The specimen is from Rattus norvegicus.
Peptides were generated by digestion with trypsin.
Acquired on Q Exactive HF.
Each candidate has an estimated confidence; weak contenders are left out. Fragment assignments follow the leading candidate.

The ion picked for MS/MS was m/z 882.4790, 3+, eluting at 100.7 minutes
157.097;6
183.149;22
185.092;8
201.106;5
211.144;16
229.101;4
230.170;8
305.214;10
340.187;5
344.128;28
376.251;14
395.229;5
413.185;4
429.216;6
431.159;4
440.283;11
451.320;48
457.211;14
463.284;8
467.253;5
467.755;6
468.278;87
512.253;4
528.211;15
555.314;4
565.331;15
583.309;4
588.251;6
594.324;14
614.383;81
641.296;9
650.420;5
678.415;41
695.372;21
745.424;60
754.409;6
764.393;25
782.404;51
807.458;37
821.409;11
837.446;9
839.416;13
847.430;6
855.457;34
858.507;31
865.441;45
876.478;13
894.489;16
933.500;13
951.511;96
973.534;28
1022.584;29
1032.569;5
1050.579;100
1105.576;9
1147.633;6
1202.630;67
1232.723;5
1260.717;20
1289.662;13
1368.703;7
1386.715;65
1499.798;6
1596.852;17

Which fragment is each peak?
157.097 internal GV
183.149 internal PL-CO
185.092 internal PS
201.106 internal PM-CO
211.144 internal PL
229.101 internal PM
305.214 intact tag
340.187 internal PLE
344.128 internal PMD
395.229 internal PLPS
413.185 internal PSPM
431.159 internal SPMD
440.283 a1+
451.320 y1+
457.211 internal PMDL
468.278 b1+
528.211 internal PSPMD
565.331 b2+
583.309 internal PLESGV
588.251 internal PMDLM
614.383 y2+
641.296 internal PSPMDL
650.420 a3+
678.415 b3+
745.424 y3+
807.458 b4+
858.507 y4+
876.478 y13++
894.489 b5+
933.500 b6-H2O+
951.511 b6+
973.534 y5+
1022.584 a7+
1032.569 b7-H2O+
1050.579 b7+
1147.633 b8+
1232.723 a9+
1260.717 b9+

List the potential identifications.
[TMTpro]-YPLESGVPLPSPMDLMYK[TMTpro]
Certainty: firm, 99%
Alternatives: nothing close

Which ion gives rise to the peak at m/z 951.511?
The peak at m/z 951.511 is assigned to b6+, which represents the first 6 residues (YPLESG), charge 1+.

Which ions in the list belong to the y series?
y1, y2, y3, y4, y5 and y13.